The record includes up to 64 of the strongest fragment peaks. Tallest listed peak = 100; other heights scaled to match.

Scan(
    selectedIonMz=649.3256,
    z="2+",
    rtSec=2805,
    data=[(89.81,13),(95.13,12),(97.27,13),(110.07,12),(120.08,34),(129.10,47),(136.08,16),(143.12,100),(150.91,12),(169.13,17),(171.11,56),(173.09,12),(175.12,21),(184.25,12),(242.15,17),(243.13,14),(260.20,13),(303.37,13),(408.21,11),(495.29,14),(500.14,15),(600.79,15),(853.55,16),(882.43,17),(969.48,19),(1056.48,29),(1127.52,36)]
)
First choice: AVASSMETNFLK (confidence 0.90)
Mods: none | Calculated monoisotopic mass: 1296.6384 Da | Error: -1.3 ppm | Share of listed intensity explained: 61% | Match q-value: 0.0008 | Residues whose order the peaks leave open: A1-V2, M6-F10, L11-K12
Peak labels: y_2 260.20, y_7 882.43, y_8 969.48, y_9 1056.48, y_10 1127.52, b_2 171.11, b_3 242.15, y_1-H2O 129.10, a_2 143.12, Imm-F 120.08

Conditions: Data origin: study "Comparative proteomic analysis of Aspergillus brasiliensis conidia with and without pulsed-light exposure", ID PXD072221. The sample originates from Aspergillus brasiliensis CBS 101740. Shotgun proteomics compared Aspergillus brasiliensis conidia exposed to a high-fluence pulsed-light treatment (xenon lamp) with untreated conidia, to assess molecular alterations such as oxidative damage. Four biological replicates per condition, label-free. Conditions of this sample: strain: CBS 101740; material: conidia; treatment: untreated control; dose: 0 J/cm2. Enzyme: trypsin. MS/MS acquired on Q Exactive HF.